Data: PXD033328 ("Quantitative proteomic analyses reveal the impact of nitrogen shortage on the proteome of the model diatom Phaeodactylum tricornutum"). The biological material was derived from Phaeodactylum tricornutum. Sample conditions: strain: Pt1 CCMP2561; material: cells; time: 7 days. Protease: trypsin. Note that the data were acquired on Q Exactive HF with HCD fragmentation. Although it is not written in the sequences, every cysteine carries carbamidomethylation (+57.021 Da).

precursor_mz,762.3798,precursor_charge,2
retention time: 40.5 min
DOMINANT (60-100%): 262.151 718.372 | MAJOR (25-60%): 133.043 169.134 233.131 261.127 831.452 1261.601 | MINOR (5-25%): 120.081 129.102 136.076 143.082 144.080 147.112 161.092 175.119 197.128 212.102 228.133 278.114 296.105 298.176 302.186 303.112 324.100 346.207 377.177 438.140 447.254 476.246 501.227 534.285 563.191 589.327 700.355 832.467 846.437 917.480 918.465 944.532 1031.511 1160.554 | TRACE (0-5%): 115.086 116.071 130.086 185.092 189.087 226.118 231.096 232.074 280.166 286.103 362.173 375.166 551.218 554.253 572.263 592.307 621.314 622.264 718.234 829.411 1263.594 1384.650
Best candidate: AACYNIIPSSTGAAK - 0.99
PTMs: only the fixed ones | Molecular formula: C65H106N18O22S | Monoisotopic mass: 1522.7450 Da | Share of listed intensity explained: 40% | Cleavages seen: 10 of 14 | Residues whose order the peaks leave open: Y4-N5, G12-A14
Interpreted peaks: 147.11 -> y1 | 346.21 -> y4 | 447.25 -> y5 | 534.29 -> y6 | 621.31 -> y7 | 718.37 -> y8 | 831.45 -> y9 | 944.53 -> y10 | 143.08 -> b2 | 303.11 -> b3 | 129.10 -> y1-H2O | 130.09 -> y1-NH3 | 700.36 -> y8-H2O | 563.19 -> b5-NH3 | 115.09 -> a2 | 280.17 -> internal-IPS-H2O | 298.18 -> internal-IPS | 438.14 -> internal-CYN | 501.23 -> internal-PSSTGA | 133.04 -> imm(C(cam)) | 136.08 -> imm(Y)
Probable second peptide in the scan: M[Oxidation]LTENAQELVDSR/2 at m/z 761.37, with 175.12 -> y1 | 261.13 -> b2 | 262.15 -> y2 | 362.17 -> b3 | 377.18 -> y3 | 476.25 -> y4 | 589.33 -> y5 | 1031.51 -> y9 | 1160.55 -> y10 | 1261.60 -> y11